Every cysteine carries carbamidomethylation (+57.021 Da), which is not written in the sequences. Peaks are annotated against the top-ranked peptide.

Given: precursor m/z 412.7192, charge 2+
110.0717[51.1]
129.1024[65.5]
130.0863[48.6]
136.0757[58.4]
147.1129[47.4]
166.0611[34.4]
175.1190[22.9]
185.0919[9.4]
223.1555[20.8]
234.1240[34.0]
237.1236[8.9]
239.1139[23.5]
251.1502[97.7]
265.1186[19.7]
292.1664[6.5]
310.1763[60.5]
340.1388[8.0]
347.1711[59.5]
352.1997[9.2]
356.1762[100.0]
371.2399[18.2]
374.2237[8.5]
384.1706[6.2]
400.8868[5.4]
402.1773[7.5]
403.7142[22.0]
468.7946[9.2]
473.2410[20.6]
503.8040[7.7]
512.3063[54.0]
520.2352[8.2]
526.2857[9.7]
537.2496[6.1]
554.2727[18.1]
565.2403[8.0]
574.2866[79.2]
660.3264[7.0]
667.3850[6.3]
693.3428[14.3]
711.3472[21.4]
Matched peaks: 110.0717 H immonium; 129.1024 y_1-H2O+; 130.0863 y_1-NH3+; 136.0757 Y immonium; 147.1129 y_1+; 223.1555 a_2+; 237.1236 TY-CO internal; 239.1139 HT internal; 251.1502 b_2+; 265.1186 TY internal; 292.1664 y_2-H2O+; 310.1763 y_2+; 347.1711 y_5-H2O++; 352.1997 b_3+; 356.1762 y_5++; 402.1773 HTY internal; 403.7142 p-H2O++; 473.2410 y_3+; 565.2403 HTYY internal; 574.2866 y_4+; 693.3428 y_5-H2O+; 711.3472 y_5+
Call: LHTYYK, confident
Formula: C40H57N9O10
Theoretical neutral mass: 823.4228 Da
Bonds covered: 5 of 5
Residues the ladder does not order: none

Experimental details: The material is from Homo sapiens. Precursor fragmentation: HCD.